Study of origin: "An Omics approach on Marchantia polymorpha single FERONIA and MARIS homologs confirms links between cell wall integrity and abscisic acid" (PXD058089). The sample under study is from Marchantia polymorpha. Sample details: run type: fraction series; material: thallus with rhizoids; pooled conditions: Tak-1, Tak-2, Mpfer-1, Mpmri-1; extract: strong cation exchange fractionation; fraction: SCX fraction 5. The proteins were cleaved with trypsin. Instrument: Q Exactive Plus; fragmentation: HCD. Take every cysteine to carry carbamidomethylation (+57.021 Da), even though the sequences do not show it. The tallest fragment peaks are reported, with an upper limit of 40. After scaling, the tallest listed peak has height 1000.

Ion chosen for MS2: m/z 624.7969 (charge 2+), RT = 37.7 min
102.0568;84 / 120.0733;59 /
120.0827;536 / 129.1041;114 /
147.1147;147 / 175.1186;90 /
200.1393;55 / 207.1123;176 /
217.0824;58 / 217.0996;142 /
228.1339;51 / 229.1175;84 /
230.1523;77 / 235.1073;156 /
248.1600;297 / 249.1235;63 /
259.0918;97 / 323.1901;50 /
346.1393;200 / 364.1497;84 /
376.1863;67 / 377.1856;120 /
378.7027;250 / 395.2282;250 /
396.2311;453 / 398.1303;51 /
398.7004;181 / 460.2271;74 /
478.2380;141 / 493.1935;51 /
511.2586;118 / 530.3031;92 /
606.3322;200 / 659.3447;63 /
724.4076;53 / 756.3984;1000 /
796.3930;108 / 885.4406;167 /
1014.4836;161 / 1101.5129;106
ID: FSEEPENAAVR
Confidence: very high, 99%
Close rivals: none found
Mods: none
Molecular formula: C53H81N15O20
Matched intensity: 54%
Residues whose order the peaks leave open: N7-V10
Interpreted peaks: 120.0827: imm F, 175.1186: y1, 207.1123: a2, 217.0824: int(SE), 217.0996: b2-H2O, 235.1073: b2, 259.0918: int(EE), 346.1393: b3-H2O, 364.1497: b3, 378.7027: y7^2+, 493.1935: b4, 530.3031: y5, 659.3447: y6, 756.3984: y7, 885.4406: y8, 1014.4836: y9, 1101.5129: y10